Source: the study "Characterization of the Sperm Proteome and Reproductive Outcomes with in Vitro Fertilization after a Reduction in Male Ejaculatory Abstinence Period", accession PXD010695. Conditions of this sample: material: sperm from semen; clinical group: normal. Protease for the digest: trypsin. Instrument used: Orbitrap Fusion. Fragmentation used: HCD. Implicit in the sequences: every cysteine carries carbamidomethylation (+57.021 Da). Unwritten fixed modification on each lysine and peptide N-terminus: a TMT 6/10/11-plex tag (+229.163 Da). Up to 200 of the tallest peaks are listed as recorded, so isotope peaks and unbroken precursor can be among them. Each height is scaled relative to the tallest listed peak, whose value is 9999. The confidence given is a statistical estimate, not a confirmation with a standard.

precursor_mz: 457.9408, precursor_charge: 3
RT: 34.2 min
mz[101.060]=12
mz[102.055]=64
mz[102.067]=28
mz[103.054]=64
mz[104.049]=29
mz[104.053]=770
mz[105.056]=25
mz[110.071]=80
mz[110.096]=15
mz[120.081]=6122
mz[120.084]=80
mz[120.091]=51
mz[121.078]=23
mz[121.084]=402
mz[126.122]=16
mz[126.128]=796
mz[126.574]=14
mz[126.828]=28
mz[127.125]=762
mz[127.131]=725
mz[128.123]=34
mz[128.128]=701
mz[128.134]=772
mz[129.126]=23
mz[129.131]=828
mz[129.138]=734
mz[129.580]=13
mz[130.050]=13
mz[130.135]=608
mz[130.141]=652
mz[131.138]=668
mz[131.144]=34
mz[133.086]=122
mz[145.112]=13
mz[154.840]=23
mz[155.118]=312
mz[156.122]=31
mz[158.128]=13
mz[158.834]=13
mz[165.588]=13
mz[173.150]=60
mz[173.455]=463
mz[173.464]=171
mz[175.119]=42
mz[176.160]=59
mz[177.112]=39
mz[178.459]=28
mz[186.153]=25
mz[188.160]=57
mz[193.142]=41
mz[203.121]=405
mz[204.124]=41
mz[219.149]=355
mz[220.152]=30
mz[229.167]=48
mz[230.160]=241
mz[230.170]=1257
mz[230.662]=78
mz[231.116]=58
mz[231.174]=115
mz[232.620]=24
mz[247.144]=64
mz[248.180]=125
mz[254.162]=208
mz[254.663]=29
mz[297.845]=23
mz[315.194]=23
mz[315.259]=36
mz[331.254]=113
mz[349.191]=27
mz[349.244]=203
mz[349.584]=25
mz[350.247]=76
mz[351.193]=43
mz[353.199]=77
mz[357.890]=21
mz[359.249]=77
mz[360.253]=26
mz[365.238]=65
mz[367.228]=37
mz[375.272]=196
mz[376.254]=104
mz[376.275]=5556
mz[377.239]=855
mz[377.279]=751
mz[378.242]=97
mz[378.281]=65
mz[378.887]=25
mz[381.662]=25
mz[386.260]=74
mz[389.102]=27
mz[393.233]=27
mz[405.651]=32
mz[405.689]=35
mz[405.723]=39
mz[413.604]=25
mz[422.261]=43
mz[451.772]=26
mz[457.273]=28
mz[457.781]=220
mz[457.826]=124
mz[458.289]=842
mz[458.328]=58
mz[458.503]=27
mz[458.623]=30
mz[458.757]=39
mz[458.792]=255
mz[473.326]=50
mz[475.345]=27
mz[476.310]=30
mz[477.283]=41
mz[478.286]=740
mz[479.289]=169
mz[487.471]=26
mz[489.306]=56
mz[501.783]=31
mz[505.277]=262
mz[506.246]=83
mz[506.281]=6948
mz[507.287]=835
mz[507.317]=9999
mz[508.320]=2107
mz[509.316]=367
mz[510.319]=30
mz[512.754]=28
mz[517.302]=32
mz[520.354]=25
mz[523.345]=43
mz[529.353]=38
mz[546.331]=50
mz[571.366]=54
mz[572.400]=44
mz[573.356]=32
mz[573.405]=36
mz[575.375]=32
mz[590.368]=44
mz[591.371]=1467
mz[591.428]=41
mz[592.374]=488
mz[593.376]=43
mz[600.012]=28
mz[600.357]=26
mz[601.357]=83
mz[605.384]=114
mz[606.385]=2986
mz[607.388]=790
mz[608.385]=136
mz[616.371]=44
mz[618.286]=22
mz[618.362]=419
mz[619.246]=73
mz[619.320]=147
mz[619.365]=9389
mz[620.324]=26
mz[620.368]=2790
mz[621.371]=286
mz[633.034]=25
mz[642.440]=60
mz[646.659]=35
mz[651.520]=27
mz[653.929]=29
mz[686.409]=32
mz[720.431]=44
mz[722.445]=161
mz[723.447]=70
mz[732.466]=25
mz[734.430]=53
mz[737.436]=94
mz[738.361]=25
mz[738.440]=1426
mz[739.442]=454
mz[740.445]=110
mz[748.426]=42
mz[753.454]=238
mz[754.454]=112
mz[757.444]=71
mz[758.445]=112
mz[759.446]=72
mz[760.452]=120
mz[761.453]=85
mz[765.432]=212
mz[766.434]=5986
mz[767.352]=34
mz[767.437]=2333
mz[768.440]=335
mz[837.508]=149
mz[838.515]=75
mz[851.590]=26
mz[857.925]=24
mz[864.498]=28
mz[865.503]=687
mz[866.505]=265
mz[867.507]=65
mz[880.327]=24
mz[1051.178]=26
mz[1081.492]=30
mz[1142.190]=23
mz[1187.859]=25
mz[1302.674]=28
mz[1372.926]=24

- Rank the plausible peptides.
  FELFVMK
Estimated confidence: confident, 99%

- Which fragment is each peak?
  y2 507.317
b3 619.365
b2 506.281
Imm-F 120.081
b4 766.434
y1 376.275
y3 606.385
b3 isotope 620.368
b4 isotope 767.437
y2 isotope 508.320
a3 591.371
a4 738.440
tag ion 230.170
b1 377.239
b2 isotope 507.287
reporter ion 129.131
reporter ion 126.128
y3 isotope 607.388
reporter ion 128.134
Imm-M 104.053
reporter ion 127.125
y1 isotope 377.279
a2 478.286
reporter ion 129.138
reporter ion 127.131
reporter ion 128.128
b5 865.503
reporter ion 131.138
reporter ion 130.141
reporter ion 130.135
a3 isotope 592.374
a4 isotope 739.442
int VM-CO 203.121
int FV-CO 219.149
b4 2nd isotope 768.440
b3 2nd isotope 621.371
b5 isotope 866.505
y4 753.454
y2^2+ 254.162
a1 349.244
a2 isotope 479.289
a5 837.508
tag ion isotope 231.174
y4 isotope 754.454
a4 2nd isotope 740.445
b1 isotope 378.242
b3-H2O 601.357
y1-NH3 359.249
a1 isotope 350.247
a5 isotope 838.515
y1 2nd isotope 378.281
b5 2nd isotope 867.507
int FV 247.144
Imm-E 102.055
int VM 231.116
y2-H2O 489.306
a3 2nd isotope 593.376
b4-H2O 748.426
int VM-CO isotope 204.124
reporter ion 131.144
reporter ion 128.123
prec^2+ 686.409
int FV-CO isotope 220.152
y2^2+ isotope 254.663
y1-NH3 isotope 360.253
Imm-M isotope 105.056
reporter ion 129.126
reporter ion 126.122

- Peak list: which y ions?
  y1, y2, y3 and y4.

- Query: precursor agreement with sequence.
  Error in ppm: -2.3 (calculated m/z 457.9419).